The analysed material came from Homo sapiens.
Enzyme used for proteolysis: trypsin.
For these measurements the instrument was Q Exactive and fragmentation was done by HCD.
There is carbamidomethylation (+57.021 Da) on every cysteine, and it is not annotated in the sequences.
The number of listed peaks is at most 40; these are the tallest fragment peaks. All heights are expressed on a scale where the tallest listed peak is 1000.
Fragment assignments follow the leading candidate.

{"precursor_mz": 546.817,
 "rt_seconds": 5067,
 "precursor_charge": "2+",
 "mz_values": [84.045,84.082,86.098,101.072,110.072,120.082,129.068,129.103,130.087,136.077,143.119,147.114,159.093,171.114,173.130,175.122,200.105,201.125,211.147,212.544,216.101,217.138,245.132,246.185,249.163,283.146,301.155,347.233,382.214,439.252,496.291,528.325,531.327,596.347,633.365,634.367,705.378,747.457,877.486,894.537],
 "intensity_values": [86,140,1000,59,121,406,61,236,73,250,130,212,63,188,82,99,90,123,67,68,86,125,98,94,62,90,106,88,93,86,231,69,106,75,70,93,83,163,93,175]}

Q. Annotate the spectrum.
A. 147.11 [y1 +K] | 634.37 [y5] | 747.46 [y6 +L] | 496.29 [y8++ +PF] | 129.10 [y1-H2O] | 130.09 [y1-NH3] | 877.49 [y7-NH3] | 439.25 [y7-NH3++] | 171.11 [a2] | 84.08 [imm. K-NH3] | 86.10 [imm. L/I] | 120.08 [imm. F]

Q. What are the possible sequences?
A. TPFLCLTLK
Posterior probability: 95%

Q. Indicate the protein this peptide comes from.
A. Pre-mRNA-splicing factor 38A (PRPF38A, Q8NAV1), residues 68 to 76.

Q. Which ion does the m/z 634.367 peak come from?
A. The ion at m/z 634.367 is y5, corresponding to the last 5 residues (CLTLK), charge 1+.

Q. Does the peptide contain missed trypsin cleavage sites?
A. Missed sites: 0.

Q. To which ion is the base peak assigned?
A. Peak m/z 86.098 -> imm. L/I: the immonium ion of leucine or isoleucine.